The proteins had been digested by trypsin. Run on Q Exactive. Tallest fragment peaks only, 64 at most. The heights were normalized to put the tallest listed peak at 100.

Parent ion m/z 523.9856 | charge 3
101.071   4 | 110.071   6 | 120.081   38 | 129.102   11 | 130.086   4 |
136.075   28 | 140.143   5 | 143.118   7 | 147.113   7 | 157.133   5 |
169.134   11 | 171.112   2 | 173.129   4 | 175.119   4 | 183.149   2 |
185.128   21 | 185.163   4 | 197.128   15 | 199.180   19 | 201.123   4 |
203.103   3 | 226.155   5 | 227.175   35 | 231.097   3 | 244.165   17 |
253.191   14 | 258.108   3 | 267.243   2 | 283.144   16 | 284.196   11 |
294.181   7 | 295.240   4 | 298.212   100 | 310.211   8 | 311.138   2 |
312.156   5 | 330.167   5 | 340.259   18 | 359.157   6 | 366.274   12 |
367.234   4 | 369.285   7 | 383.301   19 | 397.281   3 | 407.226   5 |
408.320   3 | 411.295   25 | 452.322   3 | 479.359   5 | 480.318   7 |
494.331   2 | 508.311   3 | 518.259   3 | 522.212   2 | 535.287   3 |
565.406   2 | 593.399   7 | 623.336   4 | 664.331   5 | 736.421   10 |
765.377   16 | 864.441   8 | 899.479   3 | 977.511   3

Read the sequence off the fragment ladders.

The precursor ion at m/z 523.9856 carries charge 3+, so its neutral mass is 1568.935 Da.

y series read C-terminus first; origin at water plus a proton (19.018):
y1 147.113: +128.095 = K
y2 244.165: +97.052 = P
y3 407.226: +163.061 = Y
y4 535.287: +128.061 = Q
y5 664.331: +129.044 = E
y6 765.377: +101.046 = T
y7 864.441: +99.064 = V
How far from the last y ion to MH+? 705.50 = an open gap

b ladder, starting at 1.007 for a proton, read from the N-terminus:
b2 227.175: +226.168 = a gap consistent with L/I + L/I
b3 284.196: +57.021 = G
b4 397.281: +113.085 = L/I
b5 494.331: +97.050 = P
b6 593.399: +99.068 = V

The complement of y 864.441 lies 113.11 from b 593.399: L/I

What the steps support is <gap 226.168>GLPVLVTEQYPK; they leave the rest open. Any L could be I.

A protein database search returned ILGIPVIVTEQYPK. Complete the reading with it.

The gap of 226.168 is IL, calculated 226.168.
Total: 1568.918 Da calculated, 1568.935 Da from the precursor.

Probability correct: 90%
Peaks accounted for: 101.071 Imm-Q, 129.102 y1-H2O, 130.086 y1-NH3, 136.075 Imm-Y, 147.113 y1, 199.180 a2, 226.155 y2-H2O, 227.175 b2, 244.165 y2, 284.196 b3, 310.211 internal IPV, 312.156 internal VTE-H2O, 330.167 internal VTE, 359.157 internal TEQ, 367.234 internal GIPV, 369.285 a4, 397.281 b4, 407.226 y3, 494.331 b5, 518.259 y4-NH3, 535.287 y4, 565.406 a6, 593.399 b6, 664.331 y5, 765.377 y6, 864.441 y7